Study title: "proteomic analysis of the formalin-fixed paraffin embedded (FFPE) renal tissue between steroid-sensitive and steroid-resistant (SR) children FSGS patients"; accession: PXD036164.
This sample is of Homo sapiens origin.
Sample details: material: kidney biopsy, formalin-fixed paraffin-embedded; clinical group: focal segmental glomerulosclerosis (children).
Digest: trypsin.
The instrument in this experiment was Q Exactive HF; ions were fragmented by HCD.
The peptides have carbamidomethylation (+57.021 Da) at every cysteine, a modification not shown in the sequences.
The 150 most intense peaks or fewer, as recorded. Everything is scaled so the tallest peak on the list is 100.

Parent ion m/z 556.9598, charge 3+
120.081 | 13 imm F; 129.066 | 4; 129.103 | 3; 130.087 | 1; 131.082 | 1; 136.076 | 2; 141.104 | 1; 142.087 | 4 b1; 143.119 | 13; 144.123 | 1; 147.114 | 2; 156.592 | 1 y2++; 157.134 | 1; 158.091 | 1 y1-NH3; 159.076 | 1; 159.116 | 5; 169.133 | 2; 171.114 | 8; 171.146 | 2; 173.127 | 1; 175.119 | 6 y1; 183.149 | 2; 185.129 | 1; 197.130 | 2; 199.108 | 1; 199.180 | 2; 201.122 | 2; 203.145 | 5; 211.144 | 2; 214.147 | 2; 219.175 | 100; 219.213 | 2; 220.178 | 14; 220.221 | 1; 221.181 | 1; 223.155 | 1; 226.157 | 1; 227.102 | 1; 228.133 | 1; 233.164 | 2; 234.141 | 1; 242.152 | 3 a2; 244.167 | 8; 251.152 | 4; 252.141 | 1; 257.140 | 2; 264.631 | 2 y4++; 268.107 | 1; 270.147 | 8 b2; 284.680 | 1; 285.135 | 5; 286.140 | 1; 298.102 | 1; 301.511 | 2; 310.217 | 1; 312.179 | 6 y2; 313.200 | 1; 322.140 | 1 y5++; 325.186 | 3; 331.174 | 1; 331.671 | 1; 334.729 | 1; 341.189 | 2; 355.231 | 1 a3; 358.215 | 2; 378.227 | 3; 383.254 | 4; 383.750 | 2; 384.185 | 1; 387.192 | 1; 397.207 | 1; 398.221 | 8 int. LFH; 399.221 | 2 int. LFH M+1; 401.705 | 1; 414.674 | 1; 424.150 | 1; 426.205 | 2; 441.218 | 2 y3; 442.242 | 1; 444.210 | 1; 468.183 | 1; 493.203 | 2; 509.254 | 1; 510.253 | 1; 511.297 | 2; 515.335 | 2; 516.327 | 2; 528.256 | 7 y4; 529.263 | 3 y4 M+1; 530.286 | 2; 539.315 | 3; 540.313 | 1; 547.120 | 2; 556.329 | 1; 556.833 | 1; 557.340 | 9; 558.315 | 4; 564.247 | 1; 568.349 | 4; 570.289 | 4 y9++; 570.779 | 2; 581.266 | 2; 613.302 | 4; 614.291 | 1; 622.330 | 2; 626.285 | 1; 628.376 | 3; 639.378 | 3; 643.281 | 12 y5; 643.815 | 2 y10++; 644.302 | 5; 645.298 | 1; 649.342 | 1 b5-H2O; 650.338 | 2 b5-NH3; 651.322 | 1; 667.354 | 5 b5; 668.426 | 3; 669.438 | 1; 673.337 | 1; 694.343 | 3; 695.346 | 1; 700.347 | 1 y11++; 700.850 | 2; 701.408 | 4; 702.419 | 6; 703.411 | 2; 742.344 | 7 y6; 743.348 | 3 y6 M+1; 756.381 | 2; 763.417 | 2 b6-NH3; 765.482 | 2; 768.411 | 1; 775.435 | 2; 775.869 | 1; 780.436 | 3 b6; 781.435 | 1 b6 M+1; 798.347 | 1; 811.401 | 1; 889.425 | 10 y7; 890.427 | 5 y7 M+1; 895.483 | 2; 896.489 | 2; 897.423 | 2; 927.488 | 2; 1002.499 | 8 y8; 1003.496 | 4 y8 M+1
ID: (+27.99)-LQLFHLFVDSEHR [90%]
Mods: formylation on the N-terminus
Molecular formula: C77H113N21O21
Calculated monoisotopic mass: 1667.8420 Da
Bonds covered: 12 of 12
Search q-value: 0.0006
Organism: Homo sapiens
Observed mass: 1667.858 Da
Order not fixed by the main ion series: none